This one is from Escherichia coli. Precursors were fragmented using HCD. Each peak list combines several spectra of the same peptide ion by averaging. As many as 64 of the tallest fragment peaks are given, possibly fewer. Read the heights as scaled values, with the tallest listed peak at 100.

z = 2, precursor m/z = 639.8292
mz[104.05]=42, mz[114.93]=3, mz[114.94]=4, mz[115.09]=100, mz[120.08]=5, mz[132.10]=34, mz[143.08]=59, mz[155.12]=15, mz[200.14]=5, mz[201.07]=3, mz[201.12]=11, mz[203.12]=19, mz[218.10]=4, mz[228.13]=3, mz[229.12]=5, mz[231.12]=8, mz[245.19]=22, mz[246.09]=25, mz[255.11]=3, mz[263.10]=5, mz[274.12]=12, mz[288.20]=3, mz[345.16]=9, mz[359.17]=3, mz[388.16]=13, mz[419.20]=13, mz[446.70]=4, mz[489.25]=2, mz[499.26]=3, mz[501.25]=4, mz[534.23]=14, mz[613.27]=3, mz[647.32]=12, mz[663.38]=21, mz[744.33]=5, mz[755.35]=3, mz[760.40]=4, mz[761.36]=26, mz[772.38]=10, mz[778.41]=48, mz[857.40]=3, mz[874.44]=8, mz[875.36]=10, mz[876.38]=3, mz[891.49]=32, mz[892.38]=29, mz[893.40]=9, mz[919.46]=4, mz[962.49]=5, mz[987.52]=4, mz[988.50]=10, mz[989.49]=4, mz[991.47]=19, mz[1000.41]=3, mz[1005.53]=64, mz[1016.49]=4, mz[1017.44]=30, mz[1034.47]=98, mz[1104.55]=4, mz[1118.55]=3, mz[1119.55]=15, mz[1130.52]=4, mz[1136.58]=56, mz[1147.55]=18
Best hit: (+43.01)-VMNLDRFDLL (99%)
Modified residues: carbamylation on the N-terminus
Theoretical neutral mass: 1277.6438 Da
Backbone bonds with an ion: 8 of 9
Protein match: Catalase-peroxidase (katG, P13029)
Protein positions: 717-726
Species: Escherichia coli
Order not fixed by the main ion series: F7-D8
Assigned peaks: immonium M = 104.05; a1 = 115.09; immonium F = 120.08; y1 = 132.10; b1 = 143.08; internal NL-CO = 200.14; internal LD-CO = 201.12; internal MN-CO = 218.10; internal NL = 228.13; internal LD = 229.12; y2 = 245.19; internal MN = 246.09; internal FD = 263.10; b2 = 274.12; internal MNL = 359.17; b3 = 388.16; internal DRF = 419.20; internal NLDR = 499.26; b4 = 501.25; internal DRFD = 534.23; y5 = 663.38; b6-NH3 = 755.35; y6-H2O = 760.40; b6 = 772.38; y6 = 778.41; y7 = 891.49; y8-H2O = 987.52; y8-NH3 = 988.50; y8-NH3 M+1 = 989.49; y8 = 1005.53; b8-NH3 = 1017.44; b8 = 1034.47; y9-NH3 = 1119.55; b9-NH3 = 1130.52; y9 = 1136.58; b9 = 1147.55